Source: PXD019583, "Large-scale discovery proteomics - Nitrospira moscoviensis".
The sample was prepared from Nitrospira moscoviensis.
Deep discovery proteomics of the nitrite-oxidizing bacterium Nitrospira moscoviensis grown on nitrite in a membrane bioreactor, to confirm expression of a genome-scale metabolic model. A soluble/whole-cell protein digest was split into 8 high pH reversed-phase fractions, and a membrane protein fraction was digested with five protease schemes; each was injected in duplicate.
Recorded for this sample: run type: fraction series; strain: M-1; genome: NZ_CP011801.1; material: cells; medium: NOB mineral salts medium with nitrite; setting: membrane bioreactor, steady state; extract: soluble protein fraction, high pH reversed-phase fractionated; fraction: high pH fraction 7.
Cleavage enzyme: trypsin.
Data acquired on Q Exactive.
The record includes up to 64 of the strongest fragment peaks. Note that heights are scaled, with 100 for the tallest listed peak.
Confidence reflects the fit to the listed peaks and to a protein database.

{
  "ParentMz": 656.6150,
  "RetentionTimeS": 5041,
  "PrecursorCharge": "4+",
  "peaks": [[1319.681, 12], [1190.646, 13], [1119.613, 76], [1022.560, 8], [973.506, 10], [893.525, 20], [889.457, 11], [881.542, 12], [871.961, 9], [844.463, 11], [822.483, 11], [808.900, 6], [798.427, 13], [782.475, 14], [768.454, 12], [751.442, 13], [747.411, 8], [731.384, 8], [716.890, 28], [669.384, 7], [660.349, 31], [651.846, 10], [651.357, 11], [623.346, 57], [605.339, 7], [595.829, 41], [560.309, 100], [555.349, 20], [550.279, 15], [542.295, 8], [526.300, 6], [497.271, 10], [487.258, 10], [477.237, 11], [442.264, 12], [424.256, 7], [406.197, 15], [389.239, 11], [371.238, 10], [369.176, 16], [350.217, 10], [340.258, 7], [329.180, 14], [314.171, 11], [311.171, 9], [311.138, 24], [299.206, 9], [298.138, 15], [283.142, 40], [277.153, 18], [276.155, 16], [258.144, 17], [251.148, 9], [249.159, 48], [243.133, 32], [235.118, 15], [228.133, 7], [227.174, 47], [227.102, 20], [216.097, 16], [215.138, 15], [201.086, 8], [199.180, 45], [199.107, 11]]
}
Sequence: ILISQLGGVFYIEAPEAAKPHIEK - 0.99
Modifications: none | Precursor error: -4.3 ppm | Explained intensity: 85% | Bonds covered: 18 of 23 | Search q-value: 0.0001 | Protein match: Uncharacterized protein (NITMOv2_2404, A0A0K2GD74)
Identified fragments: [(199.107, "internal PE-CO"), (199.180, "a2"), (201.086, "internal EA"), (215.138, "internal IE-CO"), (216.097, "internal SQ"), (227.102, "internal PE"), (227.174, "b2"), (228.133, "internal LGG"), (235.118, "internal PH"), (243.133, "internal IE"), (249.159, "internal YI-CO"), (251.148, "internal HI"), (258.144, "y2-H2O"), (276.155, "y2"), (277.153, "internal YI"), (283.142, "internal FY-CO"), (298.138, "internal EAP"), (311.138, "internal FY"), (311.171, "internal ISQ-H2O"), (314.171, "internal IEA"), (329.180, "internal ISQ"), (340.258, "b3"), (369.176, "internal APEA"), (389.239, "y3"), (406.197, "internal YIE"), (442.264, "internal LISQ"), (497.271, "internal PEAAK"), (526.300, "y4"), (555.349, "b5"), (560.309, "y10 2+"), (595.829, "y11 2+"), (605.339, "y5-H2O"), (623.346, "y5"), (660.349, "y12 2+"), (716.890, "y13 2+"), (751.442, "y6"), (782.475, "b8"), (798.427, "y14 2+"), (822.483, "y7"), (871.961, "y15 2+"), (881.542, "b9"), (893.525, "y8"), (1022.560, "y9"), (1119.613, "y10"), (1190.646, "y11"), (1319.681, "y12")]